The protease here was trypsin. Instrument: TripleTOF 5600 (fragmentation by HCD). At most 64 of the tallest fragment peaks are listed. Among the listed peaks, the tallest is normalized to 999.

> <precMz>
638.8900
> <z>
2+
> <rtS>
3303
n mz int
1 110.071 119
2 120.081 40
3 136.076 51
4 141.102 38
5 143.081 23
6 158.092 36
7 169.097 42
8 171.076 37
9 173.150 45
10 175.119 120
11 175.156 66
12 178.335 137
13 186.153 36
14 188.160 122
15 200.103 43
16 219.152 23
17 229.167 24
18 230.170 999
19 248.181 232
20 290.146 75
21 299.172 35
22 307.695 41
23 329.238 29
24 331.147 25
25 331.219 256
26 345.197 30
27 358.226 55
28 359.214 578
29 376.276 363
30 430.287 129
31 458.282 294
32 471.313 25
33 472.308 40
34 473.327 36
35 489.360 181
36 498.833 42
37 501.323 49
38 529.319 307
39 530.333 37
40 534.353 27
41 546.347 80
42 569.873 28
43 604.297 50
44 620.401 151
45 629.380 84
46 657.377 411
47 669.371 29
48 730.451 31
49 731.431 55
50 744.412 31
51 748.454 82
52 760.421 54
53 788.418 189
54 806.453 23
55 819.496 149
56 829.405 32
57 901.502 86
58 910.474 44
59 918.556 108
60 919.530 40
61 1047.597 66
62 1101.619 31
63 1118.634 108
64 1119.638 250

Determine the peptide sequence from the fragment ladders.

The 2+ precursor at m/z 638.8900 corresponds to a neutral mass of 1275.765 Da.

y ladder (C-terminus first), start = water + proton (19.018):
y1 376.276: +357.258 = K(+229.16)
y2 489.360: +113.084 = L/I
y3 620.401: +131.041 = M
y4 748.454: +128.053 = Q
y5 819.496: +71.042 = A
Final y -> MH+: 457.28 = perhaps D + L/I, or E + V, after taking off the terminal +229.16 (order unknown)

The b series is read from the N-terminus and starts from a proton (1.007):
b1 359.214: +358.207 = E with the terminal +229.16
b2 458.282: +99.068 = V
b3 529.319: +71.037 = A
b4 657.377: +128.058 = Q
b5 788.418: +131.041 = M
b6 901.502: +113.084 = L/I
Interval from the last b ion to the full peptide (MH+ less H2O): 357.26 = K(+229.16)

With a calculated mass of 1275.763 Da, [TMT6plex]-EVAQMLK[TMT6plex] is the matched peptide. Telling L from I takes more than these masses.

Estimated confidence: 99%
What each peak is: int AQ (200.103), cleaved tag (230.170), int VAQ (299.172), a1 (331.219), b1 (359.214), y1 (376.276), a2 (430.287), b2 (458.282), y2 (489.360), a3 (501.323), b3 (529.319), y3 (620.401), a4 (629.380), b4 (657.377), y4-H2O (730.451), y4-NH3 (731.431), y4 (748.454), a5 (760.421), b5 (788.418), y5 (819.496), b6 (901.502)